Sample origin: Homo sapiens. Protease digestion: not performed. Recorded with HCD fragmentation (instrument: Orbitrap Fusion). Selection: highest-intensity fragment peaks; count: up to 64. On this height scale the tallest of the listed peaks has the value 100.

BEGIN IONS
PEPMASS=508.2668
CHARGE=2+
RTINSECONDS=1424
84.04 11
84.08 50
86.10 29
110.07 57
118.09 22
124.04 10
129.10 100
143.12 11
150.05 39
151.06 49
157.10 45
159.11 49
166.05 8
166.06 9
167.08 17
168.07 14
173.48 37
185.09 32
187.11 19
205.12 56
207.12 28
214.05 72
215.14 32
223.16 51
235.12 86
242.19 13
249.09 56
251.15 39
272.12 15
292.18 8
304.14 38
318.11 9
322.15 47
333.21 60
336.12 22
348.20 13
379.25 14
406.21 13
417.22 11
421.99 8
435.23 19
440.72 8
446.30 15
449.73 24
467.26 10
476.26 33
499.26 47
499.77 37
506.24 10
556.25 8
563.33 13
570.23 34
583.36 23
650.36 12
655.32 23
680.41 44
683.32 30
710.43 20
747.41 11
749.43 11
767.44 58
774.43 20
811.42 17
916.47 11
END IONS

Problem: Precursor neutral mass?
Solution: 1014.519 Da = 2 × (m/z − 1.00728).

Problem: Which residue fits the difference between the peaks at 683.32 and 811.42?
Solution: The spacing of 128.10 matches lysine (K), whose residue mass is 128.09.

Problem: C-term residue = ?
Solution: V (valine).

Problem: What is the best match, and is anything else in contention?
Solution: TM[+15.9949]SPHIKSV
Probability correct: 99%

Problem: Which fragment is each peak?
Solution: 333.21 is y3 | 767.44 is y7 | 110.07 is H immonium | 249.09 is b2 | 205.12 is y2 | 84.08 is K-NH3 immonium | 499.26 is precursor-H2O++ | 322.15 is internal SPH | 680.41 is y6 | 304.14 is internal SPH-H2O | 570.23 is b5 | 476.26 is precursor-CH4SO++ | 215.14 is y4-NH3++ | 185.09 is b2-CH4SO | 683.32 is b6 | 86.10 is L/I immonium | 449.73 is b8++ | 583.36 is y5 | 655.32 is a6 | 118.09 is y1 | 336.12 is b3 | 187.11 is y2-H2O | 435.23 is internal SPHI | 811.42 is b7 | 272.12 is b3-CH4SO | 446.30 is y4 | 379.25 is internal HIK | 406.21 is b7++ | 563.33 is internal PHIKS | 348.20 is internal PHI | 749.43 is y7-H2O | 747.41 is b7-CH4SO | 506.24 is b5-CH4SO | 318.11 is b3-H2O | 292.18 is y5++ | 440.72 is b8-H2O++

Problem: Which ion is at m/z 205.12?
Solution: The peak at m/z 205.12 comes from y2, that is, the last 2 residues (SV), charge 1+.

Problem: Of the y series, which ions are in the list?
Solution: y1, y2, y3, y4, y5, y6 and y7.

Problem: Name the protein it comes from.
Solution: Adenosine 3'-phospho 5'-phosphosulfate transporter 2 (SLC35B3, Q9H1N7), residues 54 to 62.

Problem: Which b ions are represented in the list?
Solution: b2, b3, b5, b6, b7 and b8.